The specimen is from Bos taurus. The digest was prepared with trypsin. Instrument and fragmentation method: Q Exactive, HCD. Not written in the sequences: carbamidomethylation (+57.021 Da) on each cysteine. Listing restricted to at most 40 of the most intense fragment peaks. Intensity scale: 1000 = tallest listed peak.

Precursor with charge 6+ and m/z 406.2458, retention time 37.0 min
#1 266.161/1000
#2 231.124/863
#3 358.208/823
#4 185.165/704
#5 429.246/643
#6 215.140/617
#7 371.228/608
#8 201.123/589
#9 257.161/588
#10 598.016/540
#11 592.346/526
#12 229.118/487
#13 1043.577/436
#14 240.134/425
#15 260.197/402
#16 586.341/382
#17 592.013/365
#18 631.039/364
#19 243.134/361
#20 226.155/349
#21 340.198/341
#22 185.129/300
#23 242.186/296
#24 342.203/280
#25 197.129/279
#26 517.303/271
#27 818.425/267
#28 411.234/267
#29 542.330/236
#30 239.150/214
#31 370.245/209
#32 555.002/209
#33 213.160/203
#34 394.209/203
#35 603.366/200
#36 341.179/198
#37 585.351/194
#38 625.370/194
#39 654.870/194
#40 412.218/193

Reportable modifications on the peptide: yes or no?
No, none.

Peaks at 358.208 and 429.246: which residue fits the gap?
The gap amounts to 71.038; the matching residue is alanine (A) at residue mass 71.037.

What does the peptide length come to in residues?
21 residues in total.

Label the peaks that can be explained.
260.20,y2+ +LK
517.30,y4+ +EQ
818.43,y7+ +ATE
1043.58,y9+ +PK
586.34,y10++ +K
654.87,y11++ +H
555.00,y14+++ +LLK
598.02,y15+++ +E
631.04,y16+++ +V
257.16,b2+ +KQ
358.21,b3+ +T
429.25,b4+ +A
542.33,b5+ +L
242.19,y2-H2O+
370.25,y3-H2O+
371.23,y3-NH3+
239.15,b2-H2O+
240.13,b2-NH3+
340.20,b3-H2O+
341.18,b3-NH3+
411.23,b4-H2O+
412.22,b4-NH3+
185.13,int. AL
185.17,int. LV-CO
201.12,int. VE-CO
213.16,int. LV
215.14,int. EL-CO
226.16,int. KP
229.12,int. VE
243.13,int. EL
266.16,int. KH
342.20,int. LVE

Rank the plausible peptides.
KQTALVELLKHKPKATEEQLK, firm

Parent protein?
Albumin (ALB, P02769), residues 548 to 568.

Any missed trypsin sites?
The number of missed sites is 3: after K1, K10 and K14.